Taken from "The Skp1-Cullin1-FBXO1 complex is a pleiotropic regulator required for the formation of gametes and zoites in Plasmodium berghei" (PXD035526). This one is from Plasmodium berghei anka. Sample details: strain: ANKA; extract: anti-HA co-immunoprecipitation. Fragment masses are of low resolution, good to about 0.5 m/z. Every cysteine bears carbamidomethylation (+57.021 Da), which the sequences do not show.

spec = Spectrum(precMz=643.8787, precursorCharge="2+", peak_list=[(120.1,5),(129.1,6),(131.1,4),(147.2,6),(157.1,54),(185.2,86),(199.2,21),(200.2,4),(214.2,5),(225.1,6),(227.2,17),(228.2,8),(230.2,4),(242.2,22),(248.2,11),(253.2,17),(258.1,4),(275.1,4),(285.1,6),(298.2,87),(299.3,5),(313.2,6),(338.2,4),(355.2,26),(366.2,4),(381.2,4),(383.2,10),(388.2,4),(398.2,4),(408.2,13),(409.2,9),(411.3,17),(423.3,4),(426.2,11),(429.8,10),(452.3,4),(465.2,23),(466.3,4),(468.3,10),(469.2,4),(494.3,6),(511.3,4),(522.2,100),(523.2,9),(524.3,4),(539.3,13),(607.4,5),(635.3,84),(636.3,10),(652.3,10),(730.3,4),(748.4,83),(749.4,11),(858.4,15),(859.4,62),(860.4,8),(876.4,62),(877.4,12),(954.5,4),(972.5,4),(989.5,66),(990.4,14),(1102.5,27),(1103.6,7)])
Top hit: ALLLQLIGGCTK
Conf.: high
Not ruled out: nothing close
Modified residues: only the fixed ones; Elemental formula: C57H103N15O16S; Error: +0.0 ppm; Stretches of unproven order: A1-L2
Peak identities: [(129.1, "y1-18"), (147.2, "y1"), (157.1, "a2"), (185.2, "b2"), (230.2, "y2-18"), (248.2, "y2"), (298.2, "b3"), (383.2, "a4"), (408.2, "y3"), (411.3, "b4"), (429.8, "y8-18(2+)"), (465.2, "y4"), (466.3, "y4+i"), (511.3, "a5"), (522.2, "y5"), (523.2, "y5+i"), (539.3, "b5"), (635.3, "y6"), (636.3, "y6+i"), (652.3, "b6"), (730.3, "y7-18"), (748.4, "y7"), (749.4, "y7+i"), (858.4, "y8-18"), (859.4, "y8-17"), (860.4, "y8-17+i"), (876.4, "y8"), (877.4, "y8+i"), (972.5, "y9-17"), (989.5, "y9"), (990.4, "y9+i"), (1102.5, "y10"), (1103.6, "y10+i")]